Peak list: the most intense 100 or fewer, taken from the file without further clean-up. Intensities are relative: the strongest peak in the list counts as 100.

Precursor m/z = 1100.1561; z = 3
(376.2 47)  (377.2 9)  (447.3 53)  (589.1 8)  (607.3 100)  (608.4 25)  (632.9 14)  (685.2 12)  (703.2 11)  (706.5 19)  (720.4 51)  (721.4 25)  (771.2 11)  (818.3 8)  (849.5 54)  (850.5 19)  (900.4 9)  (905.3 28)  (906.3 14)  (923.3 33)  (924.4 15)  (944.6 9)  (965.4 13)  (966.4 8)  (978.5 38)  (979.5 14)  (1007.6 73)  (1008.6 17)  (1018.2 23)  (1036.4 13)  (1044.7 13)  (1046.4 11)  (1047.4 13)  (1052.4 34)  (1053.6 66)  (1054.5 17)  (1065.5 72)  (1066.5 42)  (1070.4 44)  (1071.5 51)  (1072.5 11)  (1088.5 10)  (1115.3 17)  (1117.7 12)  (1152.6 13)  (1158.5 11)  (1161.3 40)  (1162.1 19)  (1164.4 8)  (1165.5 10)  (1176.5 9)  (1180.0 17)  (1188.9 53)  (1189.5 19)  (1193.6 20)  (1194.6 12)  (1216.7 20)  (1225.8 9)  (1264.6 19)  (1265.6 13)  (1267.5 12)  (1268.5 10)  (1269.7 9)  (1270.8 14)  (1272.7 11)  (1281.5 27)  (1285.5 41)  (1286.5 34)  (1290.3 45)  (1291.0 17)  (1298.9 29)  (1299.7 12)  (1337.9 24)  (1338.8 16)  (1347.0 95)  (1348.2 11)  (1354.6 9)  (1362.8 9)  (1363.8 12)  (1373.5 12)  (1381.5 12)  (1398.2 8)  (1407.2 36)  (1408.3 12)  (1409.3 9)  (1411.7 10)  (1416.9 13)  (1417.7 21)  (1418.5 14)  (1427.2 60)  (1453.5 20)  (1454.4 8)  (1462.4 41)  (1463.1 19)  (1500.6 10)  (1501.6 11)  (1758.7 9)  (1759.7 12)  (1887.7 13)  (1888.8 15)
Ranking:
1) EGTQASEGYFSQSQEEEFAQSEELC(+57.02)AK(+229.16)	secure, 99%
Monoisotopic mass: 3297.4459 Da; Precursor mass error: +0.2 ppm; Cleavages seen: 17 of 26; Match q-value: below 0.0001; Species: Homo sapiens; Stretches of unproven order: E1-E7, G8-Y9, S13-Q14
Annotated peaks: 376.2 y(1)+, 377.2 y(1)+ isotope, 447.3 y(2)+, 607.3 y(3)+, 608.4 y(3)+ isotope, 632.9 y(9)++, 685.2 b(7)-H2O+, 703.2 b(7)+, 706.5 y(10)++, 720.4 y(4)+, 721.4 y(4)+ isotope, 849.5 y(5)+, 850.5 y(5)+ isotope, 905.3 b(9)-H2O+, 923.3 b(9)+, 924.4 b(9)+ isotope, 944.6 b(17)++, 978.5 y(6)+, 979.5 y(6)+ isotope, 1007.6 y(15)++, 1018.2 b(18)++, 1052.4 b(10)-H2O+, 1053.6 b(19)++, 1065.5 y(7)+, 1066.5 y(7)+ isotope, 1070.4 b(10)+, 1071.5 y(16)++, 1115.3 y(17)++, 1117.7 b(20)++, 1161.3 b(21)++, 1176.5 y(8)-NH3+, 1188.9 y(18)++, 1193.6 y(8)+, 1194.6 y(8)+ isotope, 1216.7 b(22)-H2O++, 1225.8 b(22)++, 1264.6 y(9)+, 1265.6 y(9)+ isotope, 1267.5 b(12)-H2O+, 1285.5 b(12)+, 1286.5 b(12)+ isotope, 1290.3 b(23)++, 1298.9 y(20)++, 1347.0 b(24)++, 1411.7 y(10)+, 1417.7 b(25)-H2O++, 1462.4 b(26)++, 1500.6 b(14)+, 1501.6 b(14)+ isotope, 1758.7 b(16)+, 1759.7 b(16)+ isotope, 1887.7 b(17)+, 1888.8 b(17)+ isotope

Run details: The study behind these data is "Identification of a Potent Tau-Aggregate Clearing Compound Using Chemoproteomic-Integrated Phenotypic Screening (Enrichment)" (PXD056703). The origin of the sample is Homo sapiens. Live SH-SY5Y cells treated with probe (5 µM) ± competitor (25 µM) 30 min; lysis, CuAAC click to biotin-azide, MeOH/CHCl3 precipitation, reduction/alkylation, streptavidin enrichment, on-bead trypsin digestion, TMT labelling, fractionation; Orbitrap Fusion Lumos. Conditions of this sample: strain: SH-SY5Y; material: cell lysate; extract: streptavidin enrichment of probe-labelled proteins. Digestion was done with trypsin. Mass spectrometer: Orbitrap Fusion Lumos. Fragmentation method: CID. Fragment masses are of low resolution, good to about 0.5 m/z.